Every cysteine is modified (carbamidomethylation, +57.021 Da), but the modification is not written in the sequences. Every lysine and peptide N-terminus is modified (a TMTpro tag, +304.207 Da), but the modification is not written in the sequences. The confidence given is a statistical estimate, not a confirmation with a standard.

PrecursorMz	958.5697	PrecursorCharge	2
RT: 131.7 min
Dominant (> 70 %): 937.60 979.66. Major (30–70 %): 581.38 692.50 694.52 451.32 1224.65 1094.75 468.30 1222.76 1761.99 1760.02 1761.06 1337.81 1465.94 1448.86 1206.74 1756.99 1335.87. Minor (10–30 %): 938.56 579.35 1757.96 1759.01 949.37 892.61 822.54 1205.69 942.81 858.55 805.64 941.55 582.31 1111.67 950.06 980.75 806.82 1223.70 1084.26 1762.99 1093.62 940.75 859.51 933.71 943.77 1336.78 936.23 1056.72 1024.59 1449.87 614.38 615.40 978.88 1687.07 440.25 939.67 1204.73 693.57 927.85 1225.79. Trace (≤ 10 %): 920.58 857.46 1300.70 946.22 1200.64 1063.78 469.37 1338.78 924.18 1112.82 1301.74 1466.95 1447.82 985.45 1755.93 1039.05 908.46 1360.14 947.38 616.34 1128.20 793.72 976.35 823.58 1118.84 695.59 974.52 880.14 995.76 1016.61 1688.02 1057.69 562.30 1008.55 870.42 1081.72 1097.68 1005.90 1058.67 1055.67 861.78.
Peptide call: YLIQDSSILQK
P(correct): 0.99
Precursor error: -1.4 ppm
Share of listed intensity explained: 59%
Cleavages seen: 10 of 10
Source protein: Rapamycin-insensitive companion of mTOR (RICTOR, Q6R327)
Precursor neutral mass: 1915.125 Da
Annotation: 937.60 -> b(5) | 979.66 -> y(6) | 581.38 -> b(2) | 692.50 -> y(3) | 694.52 -> b(3) | 451.32 -> y(1) | 1224.65 -> b(8) | 1094.75 -> y(7) | 468.30 -> b(1) | 1222.76 -> y(8) | 1337.81 -> b(9) | 1465.94 -> b(10) | 1448.86 -> y(10) | 1206.74 -> b(8)-H2O | 1335.87 -> y(9) | 938.56 -> b(5) M+1 | 579.35 -> y(2) | 892.61 -> y(5) | 822.54 -> b(4) | 1205.69 -> y(8)-NH3 | 805.64 -> y(4) | 582.31 -> b(2) M+1 | 1111.67 -> b(7) | 980.75 -> y(6) M+1 | 1223.70 -> y(8) M+1 | 1093.62 -> b(7)-H2O | 1336.78 -> y(9) M+1 | 1024.59 -> b(6) | 1449.87 -> y(10) M+1 | 440.25 -> a(1) | 1204.73 -> y(8)-H2O | 693.57 -> y(3) M+1 | 1225.79 -> b(8) M+1 | 920.58 -> b(5)-NH3 | 469.37 -> b(1) M+1 | 1338.78 -> b(9) M+1 | 1112.82 -> b(7) M+1 | 1466.95 -> b(10) M+1 | 1447.82 -> b(10)-H2O | 823.58 -> b(4) M+1 | 695.59 -> b(3) M+1 | 562.30 -> y(2)-NH3

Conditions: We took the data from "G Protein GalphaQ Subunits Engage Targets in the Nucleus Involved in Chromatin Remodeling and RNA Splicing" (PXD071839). The sample was prepared from Homo sapiens. Conditions of this sample: strain: HEK293A; material: cells; extract: streptavidin pulldown of biotinylated proteins; multiplexed conditions: Galphaq(Q209L)-TurboID, Galphaq(wild type)-TurboID, TurboID-CaaX control. The digesting enzyme was trypsin. The instrument in this experiment was Orbitrap Fusion; ions were fragmented by CID. Expect fragment mass errors of up to 0.5 m/z.